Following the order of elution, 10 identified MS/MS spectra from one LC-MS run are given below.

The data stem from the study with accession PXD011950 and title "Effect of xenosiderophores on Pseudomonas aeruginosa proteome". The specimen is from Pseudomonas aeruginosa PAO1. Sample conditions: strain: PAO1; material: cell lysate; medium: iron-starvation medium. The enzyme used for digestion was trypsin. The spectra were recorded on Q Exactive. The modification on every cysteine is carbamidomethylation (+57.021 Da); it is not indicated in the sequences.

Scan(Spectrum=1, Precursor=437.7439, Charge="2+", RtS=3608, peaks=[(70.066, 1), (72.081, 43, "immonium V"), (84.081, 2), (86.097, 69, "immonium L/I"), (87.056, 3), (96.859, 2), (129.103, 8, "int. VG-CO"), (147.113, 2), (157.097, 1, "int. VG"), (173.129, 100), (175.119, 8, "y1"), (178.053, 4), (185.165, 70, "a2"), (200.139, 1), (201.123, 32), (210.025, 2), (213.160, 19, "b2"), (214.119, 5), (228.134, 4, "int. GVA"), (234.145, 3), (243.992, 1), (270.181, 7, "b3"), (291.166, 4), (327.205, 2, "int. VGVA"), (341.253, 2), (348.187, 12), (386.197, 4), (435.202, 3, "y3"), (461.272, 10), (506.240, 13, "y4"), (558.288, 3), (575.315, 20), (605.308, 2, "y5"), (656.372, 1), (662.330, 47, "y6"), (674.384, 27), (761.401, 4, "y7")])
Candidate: LVGVAMER, 99%
Modified residues: none | Precursor mass error: -1.1 ppm | Backbone bonds with an ion: 6 of 7 | Stretches of unproven order: M6-E7

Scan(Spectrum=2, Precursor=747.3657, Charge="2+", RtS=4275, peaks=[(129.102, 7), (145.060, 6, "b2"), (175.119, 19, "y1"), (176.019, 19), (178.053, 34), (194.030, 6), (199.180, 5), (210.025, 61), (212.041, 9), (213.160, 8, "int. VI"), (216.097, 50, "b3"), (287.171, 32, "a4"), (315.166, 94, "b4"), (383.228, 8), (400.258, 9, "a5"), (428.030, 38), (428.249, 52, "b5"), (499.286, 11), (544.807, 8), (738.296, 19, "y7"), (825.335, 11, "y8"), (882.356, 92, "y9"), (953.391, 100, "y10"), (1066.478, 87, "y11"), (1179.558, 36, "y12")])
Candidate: SGAVIIAGSGMCTGGR, 99%
Modified residues: only the fixed ones | Precursor mass error: +2.8 ppm | Backbone bonds with an ion: 9 of 15 | Stretches of unproven order: S1-G2, G10-G15

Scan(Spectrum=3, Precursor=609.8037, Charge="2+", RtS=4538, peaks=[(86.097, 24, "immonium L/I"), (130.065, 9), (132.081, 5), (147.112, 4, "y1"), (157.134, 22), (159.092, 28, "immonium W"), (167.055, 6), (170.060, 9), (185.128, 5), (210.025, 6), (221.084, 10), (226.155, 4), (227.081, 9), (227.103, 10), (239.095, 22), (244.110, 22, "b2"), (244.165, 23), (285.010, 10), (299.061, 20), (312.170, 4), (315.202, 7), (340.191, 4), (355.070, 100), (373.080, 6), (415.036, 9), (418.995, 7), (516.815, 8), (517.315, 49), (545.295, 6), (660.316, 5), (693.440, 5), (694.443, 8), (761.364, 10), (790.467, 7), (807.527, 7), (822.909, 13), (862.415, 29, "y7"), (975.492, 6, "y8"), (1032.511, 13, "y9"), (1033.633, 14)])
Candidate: WGIYDRGHSK, 90%
Modified residues: none | Precursor mass error: -1.1 ppm | Backbone bonds with an ion: 4 of 9 | Stretches of unproven order: Y4-S9

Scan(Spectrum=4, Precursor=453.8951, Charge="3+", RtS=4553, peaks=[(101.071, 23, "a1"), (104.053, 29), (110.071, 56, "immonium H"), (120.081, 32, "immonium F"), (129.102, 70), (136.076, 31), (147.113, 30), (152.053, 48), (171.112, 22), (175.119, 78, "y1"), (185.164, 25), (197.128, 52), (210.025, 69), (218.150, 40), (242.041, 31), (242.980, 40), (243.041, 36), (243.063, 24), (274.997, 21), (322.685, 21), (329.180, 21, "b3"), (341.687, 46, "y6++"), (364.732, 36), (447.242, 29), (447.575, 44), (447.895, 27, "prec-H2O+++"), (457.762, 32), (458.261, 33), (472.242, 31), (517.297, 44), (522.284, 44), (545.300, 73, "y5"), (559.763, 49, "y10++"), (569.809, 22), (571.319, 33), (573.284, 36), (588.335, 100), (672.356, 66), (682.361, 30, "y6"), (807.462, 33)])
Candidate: QLSDSFHGLAER, 90%
Modified residues: none | Precursor mass error: +4.1 ppm | Backbone bonds with an ion: 5 of 11 | Stretches of unproven order: Q1-L2, D4-F6, G8-E11
Probably mixed in: VTKEDVVAAVEAK (3+), giving y1 (147.11), y2 (218.15), b4 (458.26), y5 (517.30), b5 (573.28), y6 (588.34), b6 (672.36)

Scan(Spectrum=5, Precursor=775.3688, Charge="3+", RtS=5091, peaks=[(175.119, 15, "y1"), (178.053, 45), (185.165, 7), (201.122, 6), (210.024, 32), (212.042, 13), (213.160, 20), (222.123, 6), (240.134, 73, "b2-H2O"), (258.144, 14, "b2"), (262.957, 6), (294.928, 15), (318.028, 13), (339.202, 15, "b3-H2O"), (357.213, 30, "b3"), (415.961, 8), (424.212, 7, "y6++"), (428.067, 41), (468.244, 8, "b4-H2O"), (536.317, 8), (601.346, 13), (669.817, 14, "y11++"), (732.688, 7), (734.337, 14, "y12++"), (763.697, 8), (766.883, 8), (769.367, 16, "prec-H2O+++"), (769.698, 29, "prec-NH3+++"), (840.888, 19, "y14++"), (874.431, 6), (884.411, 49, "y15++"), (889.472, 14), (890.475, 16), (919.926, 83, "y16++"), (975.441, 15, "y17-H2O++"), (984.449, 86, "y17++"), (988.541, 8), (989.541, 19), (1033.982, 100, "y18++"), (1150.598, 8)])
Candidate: EKVEASNVEGATFDRVCQER, 90%
Modified residues: only the fixed ones | Precursor mass error: -0.7 ppm | Backbone bonds with an ion: 9 of 19 | Stretches of unproven order: E1-K2, N7-V8, G10-D14, R15-E19

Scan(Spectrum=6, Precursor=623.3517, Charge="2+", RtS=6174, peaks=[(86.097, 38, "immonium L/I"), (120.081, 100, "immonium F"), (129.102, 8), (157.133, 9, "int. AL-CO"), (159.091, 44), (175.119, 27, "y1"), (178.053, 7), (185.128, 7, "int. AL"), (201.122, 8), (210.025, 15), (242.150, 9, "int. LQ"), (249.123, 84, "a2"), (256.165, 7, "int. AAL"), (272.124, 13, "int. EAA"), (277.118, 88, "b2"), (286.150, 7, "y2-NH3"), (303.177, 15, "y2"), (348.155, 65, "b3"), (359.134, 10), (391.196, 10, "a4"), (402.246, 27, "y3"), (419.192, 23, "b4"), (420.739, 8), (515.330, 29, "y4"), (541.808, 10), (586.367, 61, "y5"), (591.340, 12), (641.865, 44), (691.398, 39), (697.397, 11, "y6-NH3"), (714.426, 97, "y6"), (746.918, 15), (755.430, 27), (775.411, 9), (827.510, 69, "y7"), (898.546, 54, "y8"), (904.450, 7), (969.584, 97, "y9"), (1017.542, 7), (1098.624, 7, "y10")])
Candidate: FEAALQALVQR, 99%
Modified residues: none | Precursor mass error: +0.9 ppm | Backbone bonds with an ion: 10 of 10 | Stretches of unproven order: none

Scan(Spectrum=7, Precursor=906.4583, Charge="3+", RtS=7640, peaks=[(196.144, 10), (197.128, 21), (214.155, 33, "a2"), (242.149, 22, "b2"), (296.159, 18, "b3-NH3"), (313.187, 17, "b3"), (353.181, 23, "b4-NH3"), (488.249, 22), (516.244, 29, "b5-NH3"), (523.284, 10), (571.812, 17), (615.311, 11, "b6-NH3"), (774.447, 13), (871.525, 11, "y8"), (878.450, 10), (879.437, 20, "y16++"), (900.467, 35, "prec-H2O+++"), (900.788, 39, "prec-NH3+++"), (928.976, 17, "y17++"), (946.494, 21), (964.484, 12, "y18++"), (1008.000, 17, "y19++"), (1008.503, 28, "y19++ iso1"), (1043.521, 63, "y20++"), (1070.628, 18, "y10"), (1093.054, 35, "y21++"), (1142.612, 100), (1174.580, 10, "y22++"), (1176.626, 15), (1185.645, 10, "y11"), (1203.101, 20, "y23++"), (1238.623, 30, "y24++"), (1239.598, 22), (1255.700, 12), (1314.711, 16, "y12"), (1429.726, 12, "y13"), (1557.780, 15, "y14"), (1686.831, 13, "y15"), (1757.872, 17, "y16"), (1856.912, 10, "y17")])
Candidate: QLAGYVASAVAEQDEDAQAALREALK, 90%
Modified residues: none | Precursor mass error: -5.0 ppm | Backbone bonds with an ion: 16 of 25 | Stretches of unproven order: Q1-L2, A17-Q18, A19-K26

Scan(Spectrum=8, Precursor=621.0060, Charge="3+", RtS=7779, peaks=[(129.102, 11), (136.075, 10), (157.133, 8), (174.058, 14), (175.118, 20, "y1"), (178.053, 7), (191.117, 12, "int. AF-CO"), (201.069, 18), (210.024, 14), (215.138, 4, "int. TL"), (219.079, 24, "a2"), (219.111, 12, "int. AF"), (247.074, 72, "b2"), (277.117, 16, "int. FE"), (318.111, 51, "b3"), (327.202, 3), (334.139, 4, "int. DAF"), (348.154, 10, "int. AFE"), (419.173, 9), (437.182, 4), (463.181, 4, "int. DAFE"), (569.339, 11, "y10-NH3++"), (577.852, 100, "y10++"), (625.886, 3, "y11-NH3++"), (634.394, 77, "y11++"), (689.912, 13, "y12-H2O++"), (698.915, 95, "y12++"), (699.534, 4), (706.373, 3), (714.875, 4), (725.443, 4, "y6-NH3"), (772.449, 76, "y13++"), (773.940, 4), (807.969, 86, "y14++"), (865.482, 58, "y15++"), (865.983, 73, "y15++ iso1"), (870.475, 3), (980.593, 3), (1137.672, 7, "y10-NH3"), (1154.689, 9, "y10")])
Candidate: MDAFELPTTLVQALRR, 90%
Modified residues: none | Precursor mass error: +1.8 ppm | Backbone bonds with an ion: 7 of 15 | Stretches of unproven order: P7-R15

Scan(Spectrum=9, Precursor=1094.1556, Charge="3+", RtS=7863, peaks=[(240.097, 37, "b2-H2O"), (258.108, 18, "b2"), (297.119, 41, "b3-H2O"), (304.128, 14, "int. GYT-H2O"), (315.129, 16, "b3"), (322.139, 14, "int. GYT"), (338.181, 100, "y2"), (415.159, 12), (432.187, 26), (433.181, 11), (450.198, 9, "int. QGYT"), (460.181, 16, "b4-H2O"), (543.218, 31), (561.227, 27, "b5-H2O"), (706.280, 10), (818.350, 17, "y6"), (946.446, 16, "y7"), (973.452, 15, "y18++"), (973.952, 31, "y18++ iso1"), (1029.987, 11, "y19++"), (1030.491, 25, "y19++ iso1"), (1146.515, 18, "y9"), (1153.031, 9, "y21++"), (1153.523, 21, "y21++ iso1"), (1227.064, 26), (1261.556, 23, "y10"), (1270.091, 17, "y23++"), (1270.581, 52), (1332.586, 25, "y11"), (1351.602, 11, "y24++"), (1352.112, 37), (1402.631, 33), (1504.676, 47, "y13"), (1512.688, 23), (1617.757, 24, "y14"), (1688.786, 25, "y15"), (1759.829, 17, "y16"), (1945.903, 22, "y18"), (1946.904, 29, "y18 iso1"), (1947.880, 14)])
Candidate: EQGYTYSFDMLGEAALTAADAEKYMADYR, 99%
Modified residues: none | Precursor mass error: +2.2 ppm | Backbone bonds with an ion: 17 of 28 | Stretches of unproven order: E1-Q2, Y4-T5, S7-F8, D9-M10, G12-E13, T17-A18, A21-E22, Y24-D27, Y28-R29

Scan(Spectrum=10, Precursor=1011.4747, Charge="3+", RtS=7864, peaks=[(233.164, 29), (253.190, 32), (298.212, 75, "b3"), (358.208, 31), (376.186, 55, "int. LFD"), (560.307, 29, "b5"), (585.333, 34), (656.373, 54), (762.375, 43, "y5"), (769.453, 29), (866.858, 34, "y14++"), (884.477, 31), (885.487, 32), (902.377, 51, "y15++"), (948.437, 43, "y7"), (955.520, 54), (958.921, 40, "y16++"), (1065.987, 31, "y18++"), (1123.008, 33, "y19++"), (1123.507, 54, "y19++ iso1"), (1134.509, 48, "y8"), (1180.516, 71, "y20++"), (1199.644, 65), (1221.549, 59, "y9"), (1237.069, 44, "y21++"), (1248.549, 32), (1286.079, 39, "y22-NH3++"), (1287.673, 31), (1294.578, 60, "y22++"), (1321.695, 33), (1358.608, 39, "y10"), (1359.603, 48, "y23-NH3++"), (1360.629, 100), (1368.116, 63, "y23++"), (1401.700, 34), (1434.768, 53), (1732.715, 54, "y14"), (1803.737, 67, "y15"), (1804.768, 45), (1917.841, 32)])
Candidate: LALFDLDNTLLAGDSDHSWGEWLCQR, 99%
Modified residues: only the fixed ones | Precursor mass error: -3.7 ppm | Backbone bonds with an ion: 14 of 25 | Stretches of unproven order: L1-L3, T9-L10, G13-D16, G20-E21, W22-R26